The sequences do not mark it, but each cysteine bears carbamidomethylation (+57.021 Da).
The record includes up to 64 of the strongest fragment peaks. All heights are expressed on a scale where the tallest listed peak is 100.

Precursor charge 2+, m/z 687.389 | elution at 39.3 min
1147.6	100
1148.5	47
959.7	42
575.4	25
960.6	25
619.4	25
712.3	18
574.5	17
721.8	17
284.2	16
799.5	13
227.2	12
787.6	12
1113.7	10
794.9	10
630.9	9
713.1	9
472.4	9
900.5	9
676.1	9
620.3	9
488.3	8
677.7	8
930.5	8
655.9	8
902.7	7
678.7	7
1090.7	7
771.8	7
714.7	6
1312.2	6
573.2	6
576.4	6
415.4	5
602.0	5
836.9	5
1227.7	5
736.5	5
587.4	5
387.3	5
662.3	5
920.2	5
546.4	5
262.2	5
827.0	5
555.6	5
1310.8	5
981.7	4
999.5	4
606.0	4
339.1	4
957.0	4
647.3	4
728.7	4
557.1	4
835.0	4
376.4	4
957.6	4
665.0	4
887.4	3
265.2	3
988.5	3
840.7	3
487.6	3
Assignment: ILGMGDVLSLIDK, very high, 99%
Modifications: none; Theoretical neutral mass: 1372.7636 Da; Cleavages seen: 11 of 12; Organism: Eubacterium limosum
Identified fragments: y11 = 1147.6, y11 iso1 = 1148.5, y9 = 959.7, y5 = 575.4, y9 iso1 = 960.6, y11++ = 574.5, b3 = 284.2, b8 = 799.5, b2 = 227.2, y7 = 787.6, y12++ = 630.9, b5 = 472.4, y4 = 488.3, y8 = 902.7, y10 = 1090.7, y5 iso1 = 576.4, b12 = 1227.7, b6 = 587.4, a4 = 387.3, y2 = 262.2, b10-H2O = 981.7, b10 = 999.5

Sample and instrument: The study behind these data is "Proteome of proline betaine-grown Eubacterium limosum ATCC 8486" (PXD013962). Organism of origin: Eubacterium limosum. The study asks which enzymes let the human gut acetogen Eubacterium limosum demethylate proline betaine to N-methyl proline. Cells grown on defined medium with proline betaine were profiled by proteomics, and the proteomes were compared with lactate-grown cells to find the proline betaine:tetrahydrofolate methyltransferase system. Sample details: strain: ATCC 8486; material: cells; medium: defined medium with 50 mM proline betaine; treatment: growth substrate proline betaine. Proteolysis was carried out with trypsin. Acquisition instrument: Orbitrap Fusion. Fragments were measured at unit resolution, so match them within 0.5 m/z.